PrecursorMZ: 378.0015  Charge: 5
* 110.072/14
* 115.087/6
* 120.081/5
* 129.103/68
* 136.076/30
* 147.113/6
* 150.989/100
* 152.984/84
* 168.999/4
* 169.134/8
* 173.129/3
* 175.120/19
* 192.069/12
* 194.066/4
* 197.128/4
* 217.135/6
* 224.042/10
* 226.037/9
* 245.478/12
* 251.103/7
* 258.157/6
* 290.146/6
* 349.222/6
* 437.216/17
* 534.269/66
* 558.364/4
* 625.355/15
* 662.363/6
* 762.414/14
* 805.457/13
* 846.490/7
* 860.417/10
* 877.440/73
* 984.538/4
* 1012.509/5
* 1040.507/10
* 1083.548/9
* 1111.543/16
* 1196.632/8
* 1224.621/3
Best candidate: RTPNRHDYALKPFDR 0.99
Chemical formula: C83H128N28O23
Cleavages seen: 11 of 14
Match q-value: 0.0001
Protein: Phosphopentomutase (drm, P46353)
Position in protein: 210-224
Neutral mass: 1884.971 Da
Residues the ladder does not order: R1-T2, P3-R5
Fragment matches: 175.120 = y1, 290.146 = y2, 437.216 = y3, 534.269 = y4, 662.363 = y5, 846.490 = y7, 258.157 = b2, 625.355 = b5, 762.414 = b6, 877.440 = b7, 1040.507 = b8, 1111.543 = b9, 1224.621 = b10, 860.417 = b7-NH3, 1012.509 = a8, 1083.548 = a9, 1196.632 = a10, 110.072 = imm(H), 120.081 = imm(F), 136.076 = imm(Y)

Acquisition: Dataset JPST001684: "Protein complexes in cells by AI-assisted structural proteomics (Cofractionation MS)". Sample organism: Bacillus subtilis subsp. subtilis str. 168. The sample: strain: 168. The proteins underwent trypsin digestion. Instrument for these spectra: Q Exactive.